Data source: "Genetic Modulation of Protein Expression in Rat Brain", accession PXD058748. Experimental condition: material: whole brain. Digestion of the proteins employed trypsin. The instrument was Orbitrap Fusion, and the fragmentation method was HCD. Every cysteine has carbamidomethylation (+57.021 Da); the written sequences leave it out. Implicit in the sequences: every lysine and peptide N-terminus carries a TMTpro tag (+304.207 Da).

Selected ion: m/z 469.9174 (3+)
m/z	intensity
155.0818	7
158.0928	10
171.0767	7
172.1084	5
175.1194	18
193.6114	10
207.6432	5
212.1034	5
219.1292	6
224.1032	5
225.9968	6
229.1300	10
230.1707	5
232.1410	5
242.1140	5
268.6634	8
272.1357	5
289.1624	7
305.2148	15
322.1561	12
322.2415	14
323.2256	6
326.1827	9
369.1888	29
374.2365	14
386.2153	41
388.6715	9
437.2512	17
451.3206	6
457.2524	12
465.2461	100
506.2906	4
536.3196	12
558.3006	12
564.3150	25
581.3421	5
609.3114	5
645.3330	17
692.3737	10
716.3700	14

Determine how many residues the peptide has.
Its length is 11 residues.

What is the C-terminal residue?
R (arginine).

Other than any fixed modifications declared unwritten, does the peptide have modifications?
No, none to report.

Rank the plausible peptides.
  CVQASTAPGGR - high, 99%

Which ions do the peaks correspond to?
155.0818 -> internal PG; 158.0928 -> y(1)-NH3; 175.1194 -> y(1); 193.6114 -> y(4)(2+); 212.1034 -> internal PGG; 229.1300 -> y(5)(2+); 232.1410 -> y(2); 272.1357 -> y(3)-NH3; 289.1624 -> y(3); 305.2148 -> intact tag; 369.1888 -> y(4)-NH3; 386.2153 -> y(4); 437.2512 -> a(1); 457.2524 -> y(5); 465.2461 -> b(1); 536.3196 -> a(2); 558.3006 -> y(6); 564.3150 -> b(2); 645.3330 -> y(7); 692.3737 -> b(3); 716.3700 -> y(8)

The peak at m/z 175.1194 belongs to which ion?
m/z 175.1194 = y(1); the last residue (R), charge 1+.

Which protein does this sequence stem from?
NADH:ubiquinone oxidoreductase complex assembly factor 8 (Ndufaf8, A0ABK0M8P4), residues 35 to 45.

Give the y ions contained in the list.
y1, y2, y3, y4, y5, y6, y7 and y8.